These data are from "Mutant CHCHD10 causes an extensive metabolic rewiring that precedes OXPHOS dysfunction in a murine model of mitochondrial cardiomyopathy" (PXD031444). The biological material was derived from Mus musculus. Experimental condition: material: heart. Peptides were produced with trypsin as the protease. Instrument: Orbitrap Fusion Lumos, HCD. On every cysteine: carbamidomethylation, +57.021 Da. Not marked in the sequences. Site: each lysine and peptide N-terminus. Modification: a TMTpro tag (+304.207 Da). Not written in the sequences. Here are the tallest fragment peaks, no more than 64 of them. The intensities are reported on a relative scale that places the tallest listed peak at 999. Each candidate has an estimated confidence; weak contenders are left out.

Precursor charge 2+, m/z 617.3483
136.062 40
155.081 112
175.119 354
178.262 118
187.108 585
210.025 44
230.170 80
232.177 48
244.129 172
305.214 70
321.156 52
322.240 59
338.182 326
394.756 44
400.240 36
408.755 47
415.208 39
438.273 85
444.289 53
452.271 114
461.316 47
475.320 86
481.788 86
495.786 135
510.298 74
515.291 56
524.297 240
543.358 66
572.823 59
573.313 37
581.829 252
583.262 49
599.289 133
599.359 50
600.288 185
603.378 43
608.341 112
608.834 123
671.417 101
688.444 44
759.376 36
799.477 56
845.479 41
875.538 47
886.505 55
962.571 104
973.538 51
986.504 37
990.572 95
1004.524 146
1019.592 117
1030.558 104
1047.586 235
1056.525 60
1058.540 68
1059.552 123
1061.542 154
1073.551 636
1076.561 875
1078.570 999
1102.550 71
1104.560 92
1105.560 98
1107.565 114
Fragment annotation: y2 at 187.108 | y3 at 244.129 | b1 at 461.316 | b3 at 688.444 | b4^2 at 408.755 | b5^2 at 452.271 | b6 at 990.572 | b6^2 at 495.786 | b7 at 1047.586 | b7^2 at 524.297 | b8^2 at 572.823 | b2-NH3 at 543.358 | b3-NH3 at 671.417 | b4-NH3 at 799.477 | b4-NH3^2 at 400.240 | b5-NH3 at 886.505 | b6-NH3 at 973.538 | b7-NH3 at 1030.558 | b7-H2O^2 at 515.291 | a6 at 962.571 | a7 at 1019.592 | prec-H2O^2 at 608.341 | prec-NH3^2 at 608.834 | whole tag at 305.214
Leading candidate: RVQQSSGPA
Est. probability: 99%
Close rivals: nothing close
Mods: only the fixed ones
Formula: C45[13C]7H89N15[15N]2O17
Mass error: +1.8 ppm
Matched intensity: 32%
Bonds covered: 7 of 8
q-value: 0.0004
Protein: Mitochondrial import inner membrane translocase subunit Tim10 (Timm10, P62073)
Protein's organism: Mus musculus
Neutral mass: 1232.682 Da
Stretches of unproven order: V2-Q3